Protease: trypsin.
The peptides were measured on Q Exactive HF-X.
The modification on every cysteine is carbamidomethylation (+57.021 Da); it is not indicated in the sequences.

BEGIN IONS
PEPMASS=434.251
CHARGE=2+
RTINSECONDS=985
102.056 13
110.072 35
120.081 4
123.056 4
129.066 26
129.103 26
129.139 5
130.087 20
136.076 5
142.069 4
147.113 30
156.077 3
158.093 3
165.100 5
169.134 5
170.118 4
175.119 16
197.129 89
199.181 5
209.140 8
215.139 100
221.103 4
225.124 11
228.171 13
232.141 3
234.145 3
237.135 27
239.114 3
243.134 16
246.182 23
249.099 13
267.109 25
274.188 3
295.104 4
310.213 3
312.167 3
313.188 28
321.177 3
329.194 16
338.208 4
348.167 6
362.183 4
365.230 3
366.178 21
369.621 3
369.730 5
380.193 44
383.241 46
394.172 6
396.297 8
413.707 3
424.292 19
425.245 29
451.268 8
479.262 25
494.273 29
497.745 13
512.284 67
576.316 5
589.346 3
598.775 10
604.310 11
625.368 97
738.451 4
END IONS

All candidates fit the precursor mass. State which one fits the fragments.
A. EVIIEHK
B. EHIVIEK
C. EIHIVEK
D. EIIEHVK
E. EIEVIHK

Option D: EIIEHVK. Matched b and y fragment ions: 3 for A, 6 for B, 7 for C, 9 for D and 6 for E.

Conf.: high
Ions assigned: 102.056 a1 | 110.072 immonium H | 129.103 y1-H2O | 130.087 y1-NH3 | 147.113 y1 | 209.140 int(HV-CO) | 215.139 a2 | 225.124 b2-H2O | 228.171 y2-H2O | 237.135 int(HV) | 239.114 int(EH-CO) | 243.134 b2 | 246.182 y2 | 249.099 int(EH-H2O) | 267.109 int(EH) | 313.188 y5++ | 338.208 b3-H2O | 348.167 int(EHV-H2O) | 362.183 int(IEH-H2O) | 365.230 y3-H2O | 366.178 int(EHV) | 369.730 y6++ | 380.193 int(IEH) | 383.241 y3 | 425.245 p-H2O++ | 479.262 int(IEHV) | 494.273 y4-H2O | 512.284 y4 | 604.310 b5-H2O | 625.368 y5 | 738.451 y6